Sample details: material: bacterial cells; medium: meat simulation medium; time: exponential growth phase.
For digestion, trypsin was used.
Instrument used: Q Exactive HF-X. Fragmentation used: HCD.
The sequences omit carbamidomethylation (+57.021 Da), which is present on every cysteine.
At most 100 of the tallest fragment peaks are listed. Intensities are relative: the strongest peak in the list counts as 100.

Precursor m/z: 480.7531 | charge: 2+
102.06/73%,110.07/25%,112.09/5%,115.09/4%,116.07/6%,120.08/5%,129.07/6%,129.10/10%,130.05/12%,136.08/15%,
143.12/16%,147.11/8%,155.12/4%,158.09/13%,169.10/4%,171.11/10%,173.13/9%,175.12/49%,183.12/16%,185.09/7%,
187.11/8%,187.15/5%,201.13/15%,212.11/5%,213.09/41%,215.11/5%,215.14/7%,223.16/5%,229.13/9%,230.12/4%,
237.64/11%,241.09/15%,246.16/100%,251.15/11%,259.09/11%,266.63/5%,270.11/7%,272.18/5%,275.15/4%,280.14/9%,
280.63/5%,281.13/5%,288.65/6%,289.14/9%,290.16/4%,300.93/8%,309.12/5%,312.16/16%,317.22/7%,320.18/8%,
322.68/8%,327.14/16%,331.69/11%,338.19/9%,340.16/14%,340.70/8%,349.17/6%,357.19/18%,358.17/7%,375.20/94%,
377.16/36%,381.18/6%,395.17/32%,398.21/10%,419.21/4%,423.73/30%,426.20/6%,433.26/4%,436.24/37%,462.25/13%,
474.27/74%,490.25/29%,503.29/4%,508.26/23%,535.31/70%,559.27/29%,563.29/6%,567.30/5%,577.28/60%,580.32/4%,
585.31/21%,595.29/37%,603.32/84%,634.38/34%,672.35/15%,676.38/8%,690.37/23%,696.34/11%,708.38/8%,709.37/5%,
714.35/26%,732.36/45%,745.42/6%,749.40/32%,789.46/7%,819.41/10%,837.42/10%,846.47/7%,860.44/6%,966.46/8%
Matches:
1. GGPDVVFNR	99%
PTMs: none | Chemical formula: C42H65N13O13 | Precursor mass error: +9.5 ppm | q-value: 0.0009 | Observed mass: 959.492 Da | Order not fixed by the main ion series: F7-N8
Peak identities:
imm R-NH3: 112.09
imm F: 120.08
y1-NH3: 158.09
y1: 175.12
b3: 212.11
int(GPD): 270.11
b4-H2O: 309.12
int(PDV): 312.16
b4: 327.14
y6++: 375.20
a5: 398.21
y3-NH3: 419.21
y7++: 423.73
b5: 426.20
y3: 436.24
y4: 535.31
y5: 634.38
y6: 749.40